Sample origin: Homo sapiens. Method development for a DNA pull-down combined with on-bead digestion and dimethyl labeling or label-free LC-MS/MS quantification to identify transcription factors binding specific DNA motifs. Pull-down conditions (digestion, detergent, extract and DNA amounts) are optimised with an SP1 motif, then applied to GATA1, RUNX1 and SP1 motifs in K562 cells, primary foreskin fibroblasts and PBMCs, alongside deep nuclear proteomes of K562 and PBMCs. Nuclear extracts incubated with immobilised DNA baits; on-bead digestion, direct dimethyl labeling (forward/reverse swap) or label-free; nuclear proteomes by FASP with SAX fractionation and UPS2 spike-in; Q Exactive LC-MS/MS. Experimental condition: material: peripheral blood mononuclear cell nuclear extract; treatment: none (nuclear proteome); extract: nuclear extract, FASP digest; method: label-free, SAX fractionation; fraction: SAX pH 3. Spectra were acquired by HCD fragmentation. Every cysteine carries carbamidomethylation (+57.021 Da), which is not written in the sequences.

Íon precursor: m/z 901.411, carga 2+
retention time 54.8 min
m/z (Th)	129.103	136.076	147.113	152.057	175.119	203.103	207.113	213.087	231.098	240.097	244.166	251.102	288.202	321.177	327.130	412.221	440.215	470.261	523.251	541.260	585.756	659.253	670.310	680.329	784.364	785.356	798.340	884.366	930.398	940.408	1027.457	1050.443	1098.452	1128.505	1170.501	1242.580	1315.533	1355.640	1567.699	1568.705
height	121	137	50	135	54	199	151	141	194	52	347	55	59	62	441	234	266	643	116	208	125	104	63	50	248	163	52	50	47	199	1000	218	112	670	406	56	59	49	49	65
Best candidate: AYPDNITPDTEDPEPK
Match confidence: firm, 99%
Other possibilities: -
Mods: none; Formula: C78H116N18O31; Share of listed intensity explained: 68%; Bonds covered: 8 of 15; Source protein: Dynactin subunit 6 (DCTN6, O00399); Location: 65-80; Precursor neutral mass: 1800.807 Da; Residues whose order the peaks leave open: A1-Y2, P3-D4, N5-I6, D9-D12, P13-E14
Fragment annotation:
- y1, 147.113
- y2, 244.166
- y4, 470.261
- y8, 930.398
- y9, 1027.457
- y10, 1128.505
- y12, 1355.640
- y14, 1567.699
- y14^2, 784.364
- y1-18, 129.103
- b12-17, 1315.533
- a2, 207.113
- TE-28 internal, 203.103
- PD internal, 213.087
- TE internal, 231.098
- PDN internal, 327.130
- PDNI internal, 440.215
- PDNIT internal, 541.260
- immonium Y, 136.076
- y14 M+1, 1568.705